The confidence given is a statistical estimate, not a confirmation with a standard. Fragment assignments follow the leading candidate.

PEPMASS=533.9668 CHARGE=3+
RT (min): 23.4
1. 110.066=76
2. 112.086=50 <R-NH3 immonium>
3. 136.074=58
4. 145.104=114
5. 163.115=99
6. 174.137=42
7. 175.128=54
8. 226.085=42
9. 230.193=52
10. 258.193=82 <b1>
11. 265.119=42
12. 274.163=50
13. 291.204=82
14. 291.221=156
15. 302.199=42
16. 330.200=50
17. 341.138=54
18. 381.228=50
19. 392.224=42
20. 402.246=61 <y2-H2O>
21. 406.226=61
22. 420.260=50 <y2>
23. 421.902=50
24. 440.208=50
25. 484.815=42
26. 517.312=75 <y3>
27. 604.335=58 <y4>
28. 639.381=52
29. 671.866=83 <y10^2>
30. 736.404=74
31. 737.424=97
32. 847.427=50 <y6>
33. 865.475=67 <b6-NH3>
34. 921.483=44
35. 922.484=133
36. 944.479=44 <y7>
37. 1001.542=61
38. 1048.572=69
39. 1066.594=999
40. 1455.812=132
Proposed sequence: [+144.1021]-ILERPENSPEK[+144.1021]
Match probability: 0.99
Not ruled out: nothing close
Backbone bonds with an ion: 6 of 10; Protein match: Serine/threonine-protein kinase STY13 (STY13, Q9ZQ31); Taxon: Arabidopsis thaliana; Neutral mass: 1598.879 Da; Residues the ladder does not order: L2-R4, E6-N7, E10-K11

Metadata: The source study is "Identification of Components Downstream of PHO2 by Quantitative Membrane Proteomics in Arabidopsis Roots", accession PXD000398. Biological source: Arabidopsis thaliana. Experimental condition: material: root; fraction: SCX fraction 48. The proteins underwent trypsin digestion. The instrument was TripleTOF 5600.